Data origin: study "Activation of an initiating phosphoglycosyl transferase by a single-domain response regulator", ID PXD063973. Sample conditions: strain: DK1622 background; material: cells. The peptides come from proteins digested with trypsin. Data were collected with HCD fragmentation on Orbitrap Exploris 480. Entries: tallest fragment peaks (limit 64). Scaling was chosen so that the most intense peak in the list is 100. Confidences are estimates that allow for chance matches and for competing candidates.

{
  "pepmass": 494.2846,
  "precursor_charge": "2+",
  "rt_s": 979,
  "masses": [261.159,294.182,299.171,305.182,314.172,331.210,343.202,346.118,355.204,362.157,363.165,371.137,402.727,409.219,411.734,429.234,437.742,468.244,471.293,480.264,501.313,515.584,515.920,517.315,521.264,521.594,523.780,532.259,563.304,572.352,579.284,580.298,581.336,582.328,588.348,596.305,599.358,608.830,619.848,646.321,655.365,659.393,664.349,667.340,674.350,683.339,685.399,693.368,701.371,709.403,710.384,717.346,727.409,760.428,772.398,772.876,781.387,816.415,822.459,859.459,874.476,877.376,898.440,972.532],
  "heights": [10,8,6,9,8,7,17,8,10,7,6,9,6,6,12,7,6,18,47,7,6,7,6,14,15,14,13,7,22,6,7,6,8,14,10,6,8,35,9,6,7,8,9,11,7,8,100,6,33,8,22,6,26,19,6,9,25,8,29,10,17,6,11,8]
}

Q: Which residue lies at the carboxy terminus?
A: It is lysine (K).

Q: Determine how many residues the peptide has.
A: Peptide length = 9 residues.

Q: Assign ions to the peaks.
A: 261.16 b_2+, 429.23 y_8-NH3++, 437.74 y_8++, 471.29 y_5+, 582.33 y_6-NH3+, 710.38 y_7-NH3+, 727.41 y_7+, 874.48 y_8+

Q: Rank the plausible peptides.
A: {"LFQQPGVAK": 0.98}
Probably co-isolated: AIEVC[Carbamidomethyl]GQGISHHPASVVGR, 4+, precursor 494.25. Ions: 314.17 b_3+, 331.21 y_3+, 588.35 y_6+, 685.40 y_7+, 822.46 y_8+